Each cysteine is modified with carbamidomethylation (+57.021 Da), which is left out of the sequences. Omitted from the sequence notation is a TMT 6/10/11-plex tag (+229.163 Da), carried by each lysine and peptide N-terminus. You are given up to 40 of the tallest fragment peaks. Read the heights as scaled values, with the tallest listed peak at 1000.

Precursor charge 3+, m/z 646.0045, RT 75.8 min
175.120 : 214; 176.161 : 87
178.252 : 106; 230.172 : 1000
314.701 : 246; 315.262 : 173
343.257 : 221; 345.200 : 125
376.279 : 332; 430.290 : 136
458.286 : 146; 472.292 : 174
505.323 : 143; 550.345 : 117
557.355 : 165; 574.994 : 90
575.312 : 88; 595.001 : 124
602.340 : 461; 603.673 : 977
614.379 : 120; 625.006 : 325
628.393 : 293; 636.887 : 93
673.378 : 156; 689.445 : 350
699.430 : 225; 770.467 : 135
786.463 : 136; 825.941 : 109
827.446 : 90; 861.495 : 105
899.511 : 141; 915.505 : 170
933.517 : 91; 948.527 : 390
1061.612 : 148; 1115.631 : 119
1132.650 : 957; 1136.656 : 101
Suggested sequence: DLVAAAEM[+15.9949]M[+15.9949]DRPSLR
Chance of being right: 0.99
Chemical formula: C77[13C]4H139N22[15N]O27S2; Calculated mass: 1934.9757 Da; Matched intensity: 32%; Backbone bonds with an ion: 10 of 14; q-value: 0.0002; From protein: D-lactate dehydrogenase (cytochrome) (Dhaf_3228, B8G1J4); Position in protein: 325-339; Organism: Desulfitobacterium hafniense; Neutral mass: 1934.992 Da
Fragment assignments:
- 175.120: y1
- 230.172: cleaved tag
- 314.701: y5²⁺
- 345.200: b1
- 430.290: a2
- 458.286: b2
- 472.292: y4
- 557.355: b3
- 628.393: b4
- 699.430: b5
- 770.467: b6
- 899.511: b7
Likely co-fragmented peptide: IGSDLAEK, charge 2, m/z 645.89; its peaks: y1 376.279, y2 505.323, b4 602.340, y4 689.445, b6 786.463, b7 915.505, y7 948.527

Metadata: Sample species: Desulfitobacterium hafniense DCB-2. Recorded for this sample: strain: DCB-2; material: cells; extract: OFF-Gel peptide fraction; fraction: 02. Digestion: trypsin. Fragmentation was carried out by HCD, with Orbitrap Fusion Lumos as the instrument.